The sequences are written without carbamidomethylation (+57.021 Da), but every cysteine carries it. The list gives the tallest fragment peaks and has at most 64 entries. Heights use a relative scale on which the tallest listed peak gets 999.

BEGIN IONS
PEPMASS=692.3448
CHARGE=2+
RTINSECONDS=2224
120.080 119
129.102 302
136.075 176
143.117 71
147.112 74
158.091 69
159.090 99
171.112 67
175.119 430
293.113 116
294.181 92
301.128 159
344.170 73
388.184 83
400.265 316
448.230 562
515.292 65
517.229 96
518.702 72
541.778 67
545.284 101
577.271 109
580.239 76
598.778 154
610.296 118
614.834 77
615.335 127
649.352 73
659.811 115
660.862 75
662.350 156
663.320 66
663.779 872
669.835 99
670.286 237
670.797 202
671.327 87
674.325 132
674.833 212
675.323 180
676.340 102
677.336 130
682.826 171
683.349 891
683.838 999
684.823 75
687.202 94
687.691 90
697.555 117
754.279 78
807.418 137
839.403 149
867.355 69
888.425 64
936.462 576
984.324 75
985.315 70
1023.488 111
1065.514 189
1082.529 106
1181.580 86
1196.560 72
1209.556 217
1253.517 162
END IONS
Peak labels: {"y1 +R": 175.119, "y3 +SW": 448.230, "y4 +E": 577.271, "y5 +V": 676.340, "y6 +Y": 839.403, "y8 +SR": 1082.529, "y8^2": 541.778, "b2 +GL": 171.112, "b5 +MSR": 545.284, "b7 +YV": 807.418, "b8 +E": 936.462, "b9 +S": 1023.488, "b10 +W": 1209.556, "y1-NH3": 158.091, "y2-NH3": 344.170, "y8-NH3": 1065.514, "y9-NH3": 1196.560, "y9-NH3^2": 598.778, "a2": 143.117, "a10": 1181.580, "precursor-H2O^2": 683.349, "precursor-NH3^2": 683.838, "Y immonium": 136.075, "W immonium": 159.090}
Best hit: GLMSRYVESWR [99%]
Modifications: none
Calculated monoisotopic mass: 1382.6765 Da
Matched intensity: 50%
Bond coverage: 8 of 10
Order not shown by the fragments: G1-L2, S4-R5

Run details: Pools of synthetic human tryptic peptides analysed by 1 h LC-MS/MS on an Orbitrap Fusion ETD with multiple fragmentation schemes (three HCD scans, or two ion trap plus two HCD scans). Sample conditions: run type: standard. The fragments were produced by HCD. The sample consists of synthetic peptides.